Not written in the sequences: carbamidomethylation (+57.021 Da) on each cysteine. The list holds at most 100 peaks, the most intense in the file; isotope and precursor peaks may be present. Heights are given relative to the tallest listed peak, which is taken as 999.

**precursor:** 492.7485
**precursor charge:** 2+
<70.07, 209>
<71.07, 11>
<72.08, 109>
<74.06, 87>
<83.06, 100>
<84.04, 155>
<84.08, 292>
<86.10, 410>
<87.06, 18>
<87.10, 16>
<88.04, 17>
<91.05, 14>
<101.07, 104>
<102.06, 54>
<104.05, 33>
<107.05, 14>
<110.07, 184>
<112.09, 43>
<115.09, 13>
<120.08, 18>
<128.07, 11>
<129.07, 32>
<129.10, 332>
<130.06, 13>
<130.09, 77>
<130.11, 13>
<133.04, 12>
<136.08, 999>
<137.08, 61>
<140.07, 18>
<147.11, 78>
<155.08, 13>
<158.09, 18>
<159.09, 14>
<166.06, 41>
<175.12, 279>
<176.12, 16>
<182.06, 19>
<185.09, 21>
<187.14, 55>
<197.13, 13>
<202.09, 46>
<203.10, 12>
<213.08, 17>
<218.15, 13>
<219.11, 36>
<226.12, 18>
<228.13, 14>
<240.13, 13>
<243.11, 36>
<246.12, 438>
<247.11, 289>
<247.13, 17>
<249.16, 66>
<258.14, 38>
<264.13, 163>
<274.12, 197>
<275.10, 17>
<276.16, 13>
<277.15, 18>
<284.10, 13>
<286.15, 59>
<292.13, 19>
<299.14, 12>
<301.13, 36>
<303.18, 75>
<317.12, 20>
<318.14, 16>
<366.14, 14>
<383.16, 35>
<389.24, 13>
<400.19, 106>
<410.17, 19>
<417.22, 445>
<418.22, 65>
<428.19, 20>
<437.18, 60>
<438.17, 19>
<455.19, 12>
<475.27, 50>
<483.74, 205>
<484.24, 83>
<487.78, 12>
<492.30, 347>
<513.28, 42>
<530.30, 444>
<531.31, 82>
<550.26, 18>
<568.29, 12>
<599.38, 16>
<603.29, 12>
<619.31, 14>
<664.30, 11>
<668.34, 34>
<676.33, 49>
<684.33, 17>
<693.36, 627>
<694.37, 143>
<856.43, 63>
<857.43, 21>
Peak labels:
| m/z | ion |
|---|---|
| 175.12 | y1 +R |
| 303.18 | y2 +Q |
| 417.22 | y3 +N |
| 530.30 | y4 +L |
| 693.36 | y5 +Y |
| 856.43 | y6 +Y |
| 292.13 | b2 +QY |
| 455.19 | b3 +Y |
| 158.09 | y1-NH3 |
| 286.15 | y2-NH3 |
| 400.19 | y3-NH3 |
| 513.28 | y4-NH3 |
| 676.33 | y5-NH3 |
| 274.12 | b2-H2O |
| 275.10 | b2-NH3 |
| 437.18 | b3-H2O |
| 438.17 | b3-NH3 |
| 550.26 | b4-H2O |
| 664.30 | b5-H2O |
| 101.07 | a1 |
| 264.13 | a2 |
| 483.74 | parent-H2O++ |
| 228.13 | int. LN |
| 243.11 | int. NQ |
| 249.16 | int. YL-CO |
| 277.15 | int. YL |
| 84.04 | Imm-Q-NH3 |
| 86.10 | Imm-L/I |
| 87.06 | Imm-N |
| 112.09 | Imm-R-NH3 |
| 136.08 | Imm-Y |
| 87.10 | Imm-L/I M+1 |
| 137.08 | Imm-Y M+1 |
| 176.12 | y1 M+1 |
| 418.22 | y3 M+1 |
| 484.24 | parent-H2O++ M+1 |
| 531.31 | y4 M+1 |
| 694.37 | y5 M+1 |
| 857.43 | y6 M+1 |
Proposed sequence: QYYLNQR (firm)
Mods: none; Molecular formula: C44H65N13O13; Precursor error: -0.0 ppm; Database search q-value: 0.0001; Neutral mass: 983.482 Da; Residues whose order the peaks leave open: none

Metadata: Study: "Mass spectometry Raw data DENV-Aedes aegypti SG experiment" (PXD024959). Organisms in this study: Aedes aegypti and Dengue virus. For digestion, trypsin was used.